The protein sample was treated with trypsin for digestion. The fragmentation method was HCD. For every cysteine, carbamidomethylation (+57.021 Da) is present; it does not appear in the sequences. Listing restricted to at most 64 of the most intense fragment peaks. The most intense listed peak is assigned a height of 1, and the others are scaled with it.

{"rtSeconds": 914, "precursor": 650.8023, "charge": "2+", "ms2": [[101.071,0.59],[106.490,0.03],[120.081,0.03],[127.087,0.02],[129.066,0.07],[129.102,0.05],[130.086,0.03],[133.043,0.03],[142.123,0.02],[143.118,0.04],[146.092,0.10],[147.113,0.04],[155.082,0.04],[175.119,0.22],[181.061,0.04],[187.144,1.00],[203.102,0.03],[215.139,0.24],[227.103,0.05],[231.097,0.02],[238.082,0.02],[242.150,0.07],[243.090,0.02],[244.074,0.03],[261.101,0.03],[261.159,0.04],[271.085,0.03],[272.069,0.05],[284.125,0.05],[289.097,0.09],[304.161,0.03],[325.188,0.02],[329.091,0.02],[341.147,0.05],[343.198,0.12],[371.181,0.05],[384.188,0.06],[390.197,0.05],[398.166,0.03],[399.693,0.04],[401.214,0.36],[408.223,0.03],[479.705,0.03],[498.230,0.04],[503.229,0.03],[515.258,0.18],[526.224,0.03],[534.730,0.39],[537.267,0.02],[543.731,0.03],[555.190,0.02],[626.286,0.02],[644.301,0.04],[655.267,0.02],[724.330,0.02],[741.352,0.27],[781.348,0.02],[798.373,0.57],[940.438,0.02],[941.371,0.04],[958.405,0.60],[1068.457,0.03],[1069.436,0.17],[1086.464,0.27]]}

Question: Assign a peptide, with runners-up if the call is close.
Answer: TLQCGPENPER
P(correct): 99%
Also possible: nothing close

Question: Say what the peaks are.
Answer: 187.144 = a2 | 958.405 = y8 | 101.071 = imm. Q | 798.373 = y7 | 534.730 = y9-18^2 | 401.214 = y3 | 1086.464 = y9 | 741.352 = y6 | 215.139 = b2 | 175.119 = y1 | 515.258 = y4 | 1069.436 = y9-17 | 343.198 = b3 | 289.097 = QC internal | 242.150 = LQ internal | 384.188 = y3-17 | 371.181 = y6^2 | 227.103 = PE internal | 341.147 = PEN internal | 284.125 = GPE internal | 941.371 = y8-17 | 399.693 = y7^2 | 155.082 = GP internal | 644.301 = y5 | 498.230 = y4-17 | 261.101 = QC-28 internal | 1068.457 = y9-18 | 479.705 = y8^2 | 398.166 = GPEN internal | 133.043 = imm. C(cam) | 543.731 = y9^2 | 503.229 = b4 | 304.161 = y2 | 626.286 = y5-18 | 325.188 = b3-18 | 781.348 = y7-17 | 127.087 = GP-28 internal | 724.330 = y6-17

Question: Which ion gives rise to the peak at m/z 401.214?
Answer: For m/z 401.214, the assignment is y3: the last 3 residues (PER), charge 1+.

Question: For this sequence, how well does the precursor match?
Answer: The m/z should be 650.8012 in theory, so the error is +1.8 ppm.